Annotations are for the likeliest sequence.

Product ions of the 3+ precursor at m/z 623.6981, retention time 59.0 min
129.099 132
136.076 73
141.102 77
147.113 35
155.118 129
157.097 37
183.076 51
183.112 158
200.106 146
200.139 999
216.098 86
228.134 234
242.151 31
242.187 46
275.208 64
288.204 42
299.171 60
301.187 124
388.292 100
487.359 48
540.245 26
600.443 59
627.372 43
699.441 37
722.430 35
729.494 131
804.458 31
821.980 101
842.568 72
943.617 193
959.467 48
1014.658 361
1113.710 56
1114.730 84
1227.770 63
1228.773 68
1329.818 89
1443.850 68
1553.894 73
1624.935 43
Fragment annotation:
147.11 y1
275.21 y2
388.29 y3
487.36 y4
600.44 y5
729.49 y6
842.57 y7
943.62 y8
1014.66 y9
1113.71 y10
1227.77 y11
228.13 b2
299.17 b3
1553.89 y14-NH3
1624.94 y15-NH3
200.14 a2
216.10 NT internal
242.19 LK internal
1228.77 y11 M+1
Match: NIAQNTNVATIELVLKK
Est. probability: 99%
Mods: none; Monoisotopic mass: 1868.0731 Da; Mass error: -0.3 ppm; Share of listed intensity explained: 64%; Source protein: Eukaryotic translation initiation factor 3 subunit A (TIF32, A0A8S8ZVP5); Position in protein: 96-112; Neutral mass: 1868.072 Da; Residues the ladder does not order: N1-I2, Q4-T6

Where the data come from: The sample analysed here came from Sordaria macrospora. Conditions of this sample: strain: R19027 (wild type); genotype: wild type; genome: PRJNA391581; material: mycelium; time: 7 days; medium: BMM liquid medium; method: trypsin digestion, pH 8. Cleavage enzyme: trypsin.